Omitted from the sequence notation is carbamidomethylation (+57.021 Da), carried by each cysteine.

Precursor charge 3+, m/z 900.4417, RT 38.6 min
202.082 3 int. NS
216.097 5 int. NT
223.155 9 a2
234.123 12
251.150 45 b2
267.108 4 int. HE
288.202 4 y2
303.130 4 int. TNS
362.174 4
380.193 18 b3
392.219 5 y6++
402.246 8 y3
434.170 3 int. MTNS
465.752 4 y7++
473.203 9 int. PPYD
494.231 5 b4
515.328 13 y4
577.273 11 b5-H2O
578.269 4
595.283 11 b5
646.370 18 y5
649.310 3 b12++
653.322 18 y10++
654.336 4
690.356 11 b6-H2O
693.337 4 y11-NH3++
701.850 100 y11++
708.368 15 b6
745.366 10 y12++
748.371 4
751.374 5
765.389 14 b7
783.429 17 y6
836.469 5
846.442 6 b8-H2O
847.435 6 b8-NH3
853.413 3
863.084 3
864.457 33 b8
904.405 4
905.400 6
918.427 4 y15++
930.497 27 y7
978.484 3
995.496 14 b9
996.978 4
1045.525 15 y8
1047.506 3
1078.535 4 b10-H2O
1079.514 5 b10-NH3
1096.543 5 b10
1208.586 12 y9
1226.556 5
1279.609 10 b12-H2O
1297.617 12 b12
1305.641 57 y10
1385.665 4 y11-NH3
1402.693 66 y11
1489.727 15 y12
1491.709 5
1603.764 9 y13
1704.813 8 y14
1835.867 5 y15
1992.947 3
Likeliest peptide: LHENTIGVMTNSPPYDFHMLNLR - 0.99
Molecular formula: C119H183N33O35S2
Error: +1.4 ppm
Backbone bonds with an ion: 20 of 22
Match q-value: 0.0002
Precursor neutral mass: 2698.303 Da
Stretches of unproven order: L1-H2, L22-R23

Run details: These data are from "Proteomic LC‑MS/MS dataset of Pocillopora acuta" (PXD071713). Taxon: Pocillopora acuta. The sample: material: whole larvae (pool of 10); time: stage 4 settler. The protein sample was treated with trypsin for digestion. Spectra were acquired by HCD fragmentation; the instrument was Q Exactive HF.